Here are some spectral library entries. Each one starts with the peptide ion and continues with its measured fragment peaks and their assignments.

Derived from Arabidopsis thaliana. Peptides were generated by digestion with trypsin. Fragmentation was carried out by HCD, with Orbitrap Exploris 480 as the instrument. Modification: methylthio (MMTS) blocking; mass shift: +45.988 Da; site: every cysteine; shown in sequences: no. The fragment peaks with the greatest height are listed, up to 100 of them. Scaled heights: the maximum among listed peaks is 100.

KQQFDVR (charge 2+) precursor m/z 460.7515
120.0811	4	immonium F
129.0663	4	?
129.1026	56	?
130.0866	3	?
136.0760	98	?
141.1025	6	?
143.1185	2	?
147.0445	8	?
147.1132	6	?
158.0929	5	y1-17
169.0979	3	?
171.1132	11	?
173.0925	3	?
173.1289	11	?
175.0543	3	?
175.1194	25	y1
181.0614	4	?
181.0976	28	?
195.1134	3	?
201.0878	2	?
201.1240	3	?
205.0979	3	?
212.1033	3	?
212.1402	2	?
215.1401	3	?
217.0827	2	?
222.1246	5	?
223.0574	2	?
226.0829	3	?
227.2961	10	?
239.1509	9	b2-18
240.0989	4	?
240.1350	12	b2-17
257.1255	2	?
257.1615	9	b2
258.0770	4	?
258.1461	3	?
261.1564	3	?
274.1881	100	y2
275.1042	4	?
292.1295	6	?
309.0868	2	?
326.1136	3	?
339.6662	11	?
369.1483	2	?
369.6476	7	?
370.1447	3	?
372.1886	2	y3-17
385.2205	2	b3
387.1674	2	?
387.6992	6	y6-18(2+)
389.2161	5	y3
411.7052	2	?
416.6830	2	?
417.1751	5	?
425.6874	8	?
427.1632	3	?
443.7286	3	?
452.2388	6	precursor-17(2+)
501.2111	4	?
502.1965	3	?
512.1969	2	?
513.1999	5	?
514.1945	6	?
536.2841	11	y4
538.2264	6	?
581.2725	3	?
606.2767	2	?
610.2249	3	?
611.2137	5	?
612.2808	2	?
613.2715	2	?
614.3251	7	?
626.2399	6	?
627.2430	15	?
628.2388	44	?
630.2926	6	b5-17
639.2740	5	?
646.3328	3	y5-18
647.3164	21	b5
661.3293	2	?
664.3430	46	y5
678.3268	5	?
719.3650	4	?
722.2479	2	?
736.2864	6	?
738.2811	4	?
739.2726	21	?
742.3928	4	?
753.3168	12	?
755.3010	2	?
756.3005	12	?
767.2672	2	?
774.3925	7	y6-18
775.3753	12	y6-17
792.4016	49	y6
802.3880	2	?
803.3752	3	?
806.3824	5	?
820.3928	3	?
How sure: almost certain

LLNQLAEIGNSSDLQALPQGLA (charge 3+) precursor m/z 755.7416
120.0811	11	?
129.1024	7	?
136.0758	7	?
143.1181	24	?
159.0922	7	?
161.3998	3	?
171.1135	17	?
172.0721	7	?
172.7138	4	?
175.1193	7	?
186.0884	9	?
198.1245	13	?
199.1815	24	a2
200.1031	6	?
201.1239	7	?
203.1399	13	y2
226.1192	70	?
226.2732	4	?
227.1770	19	b2
227.2960	51	?
228.0111	4	?
242.1509	10	y3-18
243.1102	21	?
266.1134	5	?
278.8431	4	?
283.1409	100	internal PQG
290.0997	5	internal SSD
299.1732	4	internal QGL
313.1882	12	internal QLA
336.2431	4	?
341.2212	6	b3
342.1678	10	?
356.1933	15	internal LNQ
357.1770	5	internal DLQ
358.2455	11	?
368.2306	32	?
384.1894	5	?
388.2207	7	y4
396.2251	39	internal LPQG
398.2070	7	?
404.1435	5	internal NSSD
427.2315	8	internal NQLA
428.2144	7	internal DLQA
441.2812	4	a4
443.1524	5	?
452.2516	7	b4-17
461.1663	6	?
468.2458	9	y5-17
469.2776	20	b4
481.3130	5	?
485.2727	87	y5
500.2493	4	?
507.7206	5	?
523.2887	7	?
540.3174	4	?
548.3098	5	?
554.3663	5	a5
556.2784	6	?
565.3361	9	b5-17
574.2501	13	?
577.3174	5	?
580.3463	4	?
582.3630	20	b5
595.3179	5	?
598.3586	11	y6
602.2793	6	?
636.3708	12	b6-17
651.3668	5	?
653.4003	13	b6
669.3575	11	?
686.3542	5	?
702.3060	6	?
728.4206	5	?
764.4313	5	b7-18
765.4195	15	b7-17
773.3427	9	?
774.3347	8	?
782.4434	32	b7
852.3748	5	?
868.4226	8	?
869.4043	9	?
878.5012	11	b8-17
886.4337	11	?
895.5278	21	b8
952.5506	9	b9
1015.4758	8	?
1019.5953	7	?
1128.5511	5	?
1130.5760	4	?
1338.6508	5	b13-17
1355.6887	9	b13
1451.7350	5	b14-17
2320.4294	4	?
How sure: almost certain

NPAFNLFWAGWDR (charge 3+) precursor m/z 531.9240
120.0811	100	immonium F
127.0967	3	?
130.0656	24	?
132.0813	8	?
159.0922	98	immonium W
159.1006	5	?
163.8616	3	?
169.0981	4	internal PA
170.0606	6	?
175.1198	26	y1
180.2066	3	?
187.0874	12	?
190.9237	2	?
203.9496	3	?
212.1035	18	b2
212.2156	3	?
221.0930	4	?
227.2898	16	?
227.3057	8	?
228.1354	3	internal NL
244.1093	4	internal GW
258.1245	3	y4-18(2+)
262.1191	4	internal FN
266.1143	4	b3-17
273.1210	7	y2-17
283.1412	5	b3
315.1447	4	internal WAG
322.3986	3	?
329.9614	3	?
375.2040	4	internal FNL
385.1889	5	?
391.8558	3	?
413.1836	3	b4-17
430.2097	16	b4
464.0416	3	?
476.2286	9	y3
498.2155	4	?
498.2708	3	?
510.1958	3	?
516.2211	4	y4-17
527.2266	6	b5-17
543.2946	9	internal PAFNL
544.2529	16	b5
552.6799	3	?
604.2851	66	y5
612.3194	4	?
623.2852	4	?
629.3429	6	a6
640.3102	13	b6-17
657.3380	25	b6
770.3546	3	?
776.4198	3	?
790.3645	53	y6
804.4073	6	b7
937.4386	4	y7
How sure: almost certain